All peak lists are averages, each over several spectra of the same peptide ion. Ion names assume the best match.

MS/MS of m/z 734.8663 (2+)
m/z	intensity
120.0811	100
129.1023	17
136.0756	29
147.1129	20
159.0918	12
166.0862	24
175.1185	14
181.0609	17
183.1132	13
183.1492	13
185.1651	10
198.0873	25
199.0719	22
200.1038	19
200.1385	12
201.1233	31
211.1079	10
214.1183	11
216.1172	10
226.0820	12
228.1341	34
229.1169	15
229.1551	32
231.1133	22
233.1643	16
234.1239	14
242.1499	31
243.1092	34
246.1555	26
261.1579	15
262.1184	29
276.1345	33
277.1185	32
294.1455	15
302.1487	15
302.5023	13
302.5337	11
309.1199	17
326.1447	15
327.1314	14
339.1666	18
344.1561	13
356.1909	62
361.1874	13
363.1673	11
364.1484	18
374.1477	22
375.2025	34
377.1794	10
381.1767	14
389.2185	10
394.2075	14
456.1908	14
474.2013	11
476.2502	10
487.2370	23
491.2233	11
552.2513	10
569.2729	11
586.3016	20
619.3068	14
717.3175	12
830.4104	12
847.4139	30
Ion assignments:
F immonium: 120.0811
y1: 166.0862
a2: 200.1385
b2-17: 211.1079
b2: 228.1341
y2-18: 276.1345
y2-17: 277.1185
y2: 294.1455
internal QSQ-18: 326.1447
b3-17: 339.1666
internal QSQ: 344.1561
b3: 356.1909
internal VNF: 361.1874
y3-18: 363.1673
y3-17: 364.1484
internal NQM: 374.1477
internal NFL: 375.2025
y3: 381.1767
internal FLQ: 389.2185
internal FLQS: 476.2502
b4: 487.2370
y4-18: 491.2233
b5-17: 569.2729
b5: 586.3016
b7: 847.4139
Call: LNQMVNFLQSQF (confident)
Modifications: none | Monoisotopic mass: 1467.7180 Da | Share of listed intensity explained: 47% | Bond coverage: 8 of 11 | Protein match: GTP pyrophosphokinase (relA, P0AG20) | Residues: 553-564 | Organism: Escherichia coli | Residues the ladder does not order: L1-N2, N6-F7, L8-Q9

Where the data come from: The sample material stems from Escherichia coli. Frag. method: HCD.